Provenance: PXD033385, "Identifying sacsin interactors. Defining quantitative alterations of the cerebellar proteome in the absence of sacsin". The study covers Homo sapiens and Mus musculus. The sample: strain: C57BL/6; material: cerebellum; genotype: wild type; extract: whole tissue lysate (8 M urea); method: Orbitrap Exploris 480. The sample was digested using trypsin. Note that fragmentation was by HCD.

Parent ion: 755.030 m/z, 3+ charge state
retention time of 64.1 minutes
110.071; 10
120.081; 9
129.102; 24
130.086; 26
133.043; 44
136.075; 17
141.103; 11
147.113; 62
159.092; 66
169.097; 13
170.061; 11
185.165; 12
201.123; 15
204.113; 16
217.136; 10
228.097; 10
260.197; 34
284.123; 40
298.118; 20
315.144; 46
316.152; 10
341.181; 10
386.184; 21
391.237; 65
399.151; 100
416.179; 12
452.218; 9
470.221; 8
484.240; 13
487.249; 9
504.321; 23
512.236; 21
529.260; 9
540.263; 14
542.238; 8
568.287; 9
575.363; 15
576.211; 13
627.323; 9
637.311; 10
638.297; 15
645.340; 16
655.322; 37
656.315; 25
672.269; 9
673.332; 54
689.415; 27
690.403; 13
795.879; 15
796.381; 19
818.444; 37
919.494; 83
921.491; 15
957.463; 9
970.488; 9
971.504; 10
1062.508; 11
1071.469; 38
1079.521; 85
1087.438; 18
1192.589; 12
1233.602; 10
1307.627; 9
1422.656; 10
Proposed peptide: WQASSLPADDLC[Carbamidomethyl]TENAIMLK
Probability correct: 99%
Modifications: carbamidomethylation on C12
Chemical formula: C97H155N25O33S2
Intensity explained: 77%
Backbone bonds with an ion: 14 of 19
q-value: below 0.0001
Measured neutral mass: 2262.068 Da
Order not shown by the fragments: W1-Q2, S4-L6, P7-A8, E14-N15
Assignments: 147.113 (y1); 260.197 (y2); 391.237 (y3); 504.321 (y4); 575.363 (y5); 818.444 (y7); 919.494 (y8); 1079.521 (y9); 540.263 (y9++); 1192.589 (y10); 1307.627 (y11); 1422.656 (y12); 795.879 (y14++); 315.144 (b2); 386.184 (b3); 673.332 (b6); 1071.469 (b10); 129.102 (y1-H2O); 130.086 (y1-NH3); 1062.508 (y9-NH3); 298.118 (b2-NH3); 542.238 (b5-H2O); 655.322 (b6-H2O); 656.315 (b6-NH3); 141.103 (internal PA-CO); 169.097 (internal PA); 201.123 (internal SL); 284.123 (internal PAD); 399.151 (internal PADD); 416.179 (internal TENA); 512.236 (internal PADDL); 672.269 (internal PADDLC[Carbamidomethyl]); 133.043 (imm C(cam)); 159.092 (imm W); 796.381 (y14++ isotope)